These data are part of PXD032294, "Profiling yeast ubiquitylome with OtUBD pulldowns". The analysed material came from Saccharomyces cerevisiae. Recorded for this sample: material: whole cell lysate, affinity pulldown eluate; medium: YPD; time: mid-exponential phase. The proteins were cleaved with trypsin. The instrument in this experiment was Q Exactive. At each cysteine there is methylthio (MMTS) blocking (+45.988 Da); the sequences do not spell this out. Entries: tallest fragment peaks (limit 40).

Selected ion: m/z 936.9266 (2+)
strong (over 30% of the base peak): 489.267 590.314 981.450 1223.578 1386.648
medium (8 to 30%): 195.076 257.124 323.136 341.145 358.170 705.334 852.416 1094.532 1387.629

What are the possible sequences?
ETQQYELEFDTPTSGK - confident, 99%

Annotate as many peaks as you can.
257.12 int QQ
341.15 b3-H2O
358.17 int TQQ
489.27 y5
590.31 y6
705.33 y7
852.42 y8
981.45 y9
1094.53 y10
1223.58 y11
1386.65 y12

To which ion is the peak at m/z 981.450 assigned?
The peak at m/z 981.450 belongs to y9, i.e. the last 9 residues (EFDTPTSGK), charge 1+.

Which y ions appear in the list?
y5, y6, y7, y8, y9, y10, y11 and y12.

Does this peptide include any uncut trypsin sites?
It has none.